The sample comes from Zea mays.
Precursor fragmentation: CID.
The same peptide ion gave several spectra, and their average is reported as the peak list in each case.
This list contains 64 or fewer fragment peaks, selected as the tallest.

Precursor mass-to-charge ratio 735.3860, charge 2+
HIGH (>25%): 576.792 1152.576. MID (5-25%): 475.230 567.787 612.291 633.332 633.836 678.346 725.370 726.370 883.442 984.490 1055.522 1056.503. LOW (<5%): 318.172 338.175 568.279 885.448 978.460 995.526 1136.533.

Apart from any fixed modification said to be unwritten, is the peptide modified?
None to report.

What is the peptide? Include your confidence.
GFLPATGTLHHYR
How sure: 99%

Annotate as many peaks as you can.
318.172: b3, 338.175: y2, 475.230: y3, 567.787: y10-H2O^2, 568.279: y10-NH3^2, 576.792: y10^2, 612.291: y4, 633.332: y11^2, 633.836: y11^2 iso1, 725.370: y5, 726.370: precursor-H2O^2, 883.442: y7, 984.490: y8, 995.526: b10, 1055.522: y9, 1152.576: y10